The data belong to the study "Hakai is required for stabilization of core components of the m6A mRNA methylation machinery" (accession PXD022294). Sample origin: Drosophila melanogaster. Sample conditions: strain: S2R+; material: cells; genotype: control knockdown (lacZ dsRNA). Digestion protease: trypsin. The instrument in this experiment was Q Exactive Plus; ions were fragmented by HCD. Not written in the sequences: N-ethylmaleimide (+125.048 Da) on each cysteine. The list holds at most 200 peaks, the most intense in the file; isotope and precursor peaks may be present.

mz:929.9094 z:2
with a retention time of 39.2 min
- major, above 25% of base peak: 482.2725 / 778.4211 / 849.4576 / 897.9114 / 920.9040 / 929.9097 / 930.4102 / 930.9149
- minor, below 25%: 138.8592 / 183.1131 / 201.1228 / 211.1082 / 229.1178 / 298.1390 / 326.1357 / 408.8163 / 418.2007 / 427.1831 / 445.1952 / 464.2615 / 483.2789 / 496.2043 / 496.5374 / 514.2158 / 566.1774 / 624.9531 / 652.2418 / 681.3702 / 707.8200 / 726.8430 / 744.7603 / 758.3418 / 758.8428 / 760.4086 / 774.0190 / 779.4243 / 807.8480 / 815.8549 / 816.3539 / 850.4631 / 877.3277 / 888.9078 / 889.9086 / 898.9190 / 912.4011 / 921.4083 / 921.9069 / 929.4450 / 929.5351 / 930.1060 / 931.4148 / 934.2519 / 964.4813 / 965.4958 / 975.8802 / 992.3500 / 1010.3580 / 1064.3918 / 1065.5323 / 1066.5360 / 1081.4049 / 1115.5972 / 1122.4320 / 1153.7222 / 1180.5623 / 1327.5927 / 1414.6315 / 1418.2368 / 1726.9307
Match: EVDTSM(ox)DTDAPAQPTHK
Reliability: very strong
Molecular formula: C75H119N21O32S; Error: -0.4 ppm; Cleavages seen: 11 of 16
Fragment annotation: a2 = 201.1228 | b2-H2O = 211.1082 | b2 = 229.1178 | b3-H2O = 326.1357 | b4-H2O = 427.1831 | b4 = 445.1952 | y4-H2O = 464.2615 | y4 = 482.2725 | y4 13C = 483.2789 | b5-H2O = 514.2158 | y6 = 681.3702 | y13 2+ = 707.8200 | y14 2+ = 758.3418 | y14 2+ 13C = 758.8428 | y7-H2O = 760.4086 | y7 = 778.4211 | y7 13C = 779.4243 | y15 2+ = 815.8549 | y15 2+ 13C = 816.3539 | y8 = 849.4576 | y8 13C = 850.4631 | b8-H2O = 877.3277 | precursor-CH4SO 2+ = 897.9114 | precursor-H2O 2+ = 920.9040 | precursor-H2O 2+ 13C = 921.4083 | precursor-H2O 2+ 13C2 = 921.9069 | precursor 2+ = 929.9097 | precursor 2+ 13C = 930.4102 | precursor 2+ 13C2 = 930.9149 | precursor 2+ 13C3 = 931.4148 | y9 = 964.4813 | b9-H2O = 992.3500 | b9 = 1010.3580 | y10 = 1065.5323 | y10 13C = 1066.5360 | b10 = 1081.4049 | y11 = 1180.5623 | y12 = 1327.5927 | y13 = 1414.6315